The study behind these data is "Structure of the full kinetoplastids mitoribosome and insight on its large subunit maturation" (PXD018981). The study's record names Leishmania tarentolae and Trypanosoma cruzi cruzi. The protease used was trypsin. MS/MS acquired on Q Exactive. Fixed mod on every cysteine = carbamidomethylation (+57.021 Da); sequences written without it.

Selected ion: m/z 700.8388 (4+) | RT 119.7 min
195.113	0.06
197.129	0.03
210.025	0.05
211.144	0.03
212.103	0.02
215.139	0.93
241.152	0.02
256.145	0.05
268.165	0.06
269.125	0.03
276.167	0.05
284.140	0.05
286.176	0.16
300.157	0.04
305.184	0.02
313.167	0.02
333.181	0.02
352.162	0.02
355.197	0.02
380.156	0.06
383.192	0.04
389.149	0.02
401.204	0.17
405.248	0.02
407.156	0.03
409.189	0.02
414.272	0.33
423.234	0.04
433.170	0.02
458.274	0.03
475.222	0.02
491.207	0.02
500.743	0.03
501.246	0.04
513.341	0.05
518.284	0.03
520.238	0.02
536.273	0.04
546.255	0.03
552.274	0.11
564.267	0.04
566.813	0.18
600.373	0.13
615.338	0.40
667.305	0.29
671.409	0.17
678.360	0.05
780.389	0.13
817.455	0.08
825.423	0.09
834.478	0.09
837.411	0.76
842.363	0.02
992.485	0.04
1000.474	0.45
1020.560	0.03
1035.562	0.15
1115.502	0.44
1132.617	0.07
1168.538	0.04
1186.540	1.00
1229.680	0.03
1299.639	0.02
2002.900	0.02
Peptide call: GPNGASAGVGAQHSQCFGPWYASVPGLK
ID confidence: probable, 90%
Could also be: none
Elemental formula: C124H182N36O37S
Theoretical neutral mass: 2799.3187 Da
Error: +2.6 ppm
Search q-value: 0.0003
Source protein: Pyruvate dehydrogenase E1 component subunit beta (LtaPh_2518000, A0A640KP99)
Residues: 138-165
Residues the ladder does not order: G1-N3, G4-G18, P25-K28
Assignments: 269.125 = b3 | 380.156 = b5-NH3 | 414.272 = y4 | 513.341 = y5 | 600.373 = y6 | 671.409 = y7 | 817.455 = y8-NH3 | 834.478 = y8 | 842.363 = b18++ | 1020.560 = y9
Probably co-isolated: TLADYGIDEFTR (2+), giving 215.139 = b2 | 276.167 = y2 | 286.176 = b3 | 401.204 = b4 | 423.234 = y3 | 552.274 = y4 | 564.267 = b5 | 667.305 = y5 | 780.389 = y6 | 837.411 = y7 | 1000.474 = y8 | 1115.502 = y9 | 1186.540 = y10